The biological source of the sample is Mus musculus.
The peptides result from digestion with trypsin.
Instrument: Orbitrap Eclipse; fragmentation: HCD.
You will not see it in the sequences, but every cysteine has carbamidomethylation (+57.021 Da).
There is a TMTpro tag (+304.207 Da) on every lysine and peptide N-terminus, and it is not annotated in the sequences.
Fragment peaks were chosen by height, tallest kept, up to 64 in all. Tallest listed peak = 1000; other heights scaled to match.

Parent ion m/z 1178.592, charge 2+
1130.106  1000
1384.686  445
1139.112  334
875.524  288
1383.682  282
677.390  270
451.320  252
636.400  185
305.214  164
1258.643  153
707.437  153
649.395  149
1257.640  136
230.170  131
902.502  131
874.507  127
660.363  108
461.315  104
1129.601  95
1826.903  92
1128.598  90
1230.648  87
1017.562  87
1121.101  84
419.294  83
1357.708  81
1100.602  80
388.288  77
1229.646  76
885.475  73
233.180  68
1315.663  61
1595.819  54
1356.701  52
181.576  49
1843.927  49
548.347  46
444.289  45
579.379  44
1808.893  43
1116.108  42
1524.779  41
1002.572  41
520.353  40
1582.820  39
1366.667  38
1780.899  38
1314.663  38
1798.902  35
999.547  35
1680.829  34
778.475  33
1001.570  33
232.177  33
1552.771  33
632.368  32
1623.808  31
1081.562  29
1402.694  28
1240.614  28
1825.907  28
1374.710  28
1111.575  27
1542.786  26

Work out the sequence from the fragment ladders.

The neutral mass is 2355.169 Da for the 2+ precursor at m/z 1178.592.

y ladder from the C-terminus, baseline water + proton = 19.018:
y1 451.320: +432.302 = K(+304.21)
y2 579.379: +128.059 = Q
y3 636.400: +57.021 = G
y4 707.437: +71.037 = A
y5 778.475: +71.038 = A
y6 875.524: +97.049 = P
The whole peptide (MH+) lies 1480.65 above the last y ion, matching a gap, left open

b series, read from the N-terminus, starting from a proton (1.007):
b1 461.315: +460.308 = R with the terminal +304.21
b2 548.347: +87.032 = S
b3 677.390: +129.043 = E
b5 902.502: +225.112 = a gap (could be P + Q, in either order)
b6 999.547: +97.045 = P
b7 1128.598: +129.051 = E
b8 1257.640: +129.042 = E
b9 1314.663: +57.023 = G

Across the two ladders, b 1314.663 to the complement of y 875.524: 167.00 = S(+79.97)

Partial sequence: RSE<225.112>PEEGS(+79.97)PAAGQK.

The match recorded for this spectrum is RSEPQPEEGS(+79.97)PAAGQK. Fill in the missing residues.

- PQ: calculated 225.111, observed 225.112
Whole peptide: calculated 2355.172 Da, measured 2355.169.

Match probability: 99%
Annotation: 305.214 tag ion | 451.320 y1 | 461.315 b1 | 520.353 a2 | 548.347 b2 | 579.379 y2 | 636.400 y3 | 649.395 a3 | 660.363 b3-NH3 | 677.390 b3 | 707.437 y4 | 778.475 y5 | 874.507 a5 | 875.524 y6 | 885.475 b5-NH3 | 902.502 b5 | 999.547 b6 | 1001.570 y8-H3PO4 | 1002.572 y8-H3PO4 13C | 1100.602 a7 | 1111.575 b7-NH3 | 1128.598 b7 | 1129.601 precursor-H3PO4++ | 1229.646 a8 | 1230.648 a8 13C | 1240.614 b8-NH3 | 1257.640 b8 | 1258.643 b8 13C | 1314.663 b9 | 1356.701 y11-H3PO4 | 1357.708 y11-H3PO4 13C | 1383.682 b10-H3PO4 | 1384.686 b10-H3PO4 13C